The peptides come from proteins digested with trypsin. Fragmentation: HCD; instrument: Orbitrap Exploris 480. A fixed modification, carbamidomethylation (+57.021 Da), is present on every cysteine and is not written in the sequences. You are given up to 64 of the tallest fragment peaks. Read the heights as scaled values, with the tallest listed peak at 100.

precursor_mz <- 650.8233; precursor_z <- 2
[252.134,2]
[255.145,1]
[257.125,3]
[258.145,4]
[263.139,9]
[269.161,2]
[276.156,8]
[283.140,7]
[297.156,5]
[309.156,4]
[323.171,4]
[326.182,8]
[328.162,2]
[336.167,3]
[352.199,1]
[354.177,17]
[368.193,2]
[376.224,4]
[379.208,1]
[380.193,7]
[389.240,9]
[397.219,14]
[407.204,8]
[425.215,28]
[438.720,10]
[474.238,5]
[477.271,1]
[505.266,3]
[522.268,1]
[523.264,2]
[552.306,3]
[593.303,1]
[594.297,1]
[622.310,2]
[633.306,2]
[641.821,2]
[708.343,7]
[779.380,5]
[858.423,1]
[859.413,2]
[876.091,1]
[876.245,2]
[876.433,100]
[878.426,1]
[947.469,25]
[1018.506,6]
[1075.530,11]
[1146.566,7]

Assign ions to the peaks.
  523.264 y5
  594.297 y6
  708.343 y8
  779.380 y9
  876.433 y10
  438.720 y10++
  947.469 y11
  474.238 y11++
  1018.506 y12
  1075.530 y13
  1146.566 y14
  622.310 y15++
  283.140 b4
  354.177 b5
  425.215 b6
  522.268 b7
  593.303 b8
  633.306 y7-H2O
  858.423 y10-H2O
  859.413 y10-NH3
  336.167 b5-H2O
  407.204 b6-H2O
  255.145 a4
  326.182 a5
  397.219 a6
  641.821 p-H2O++
  257.125 internal AGGA
  297.156 internal PAGA
  368.193 internal PAGAA

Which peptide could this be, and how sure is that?
GPAGAAPAGGASFGGR
Probability correct: 99%
Close rivals: none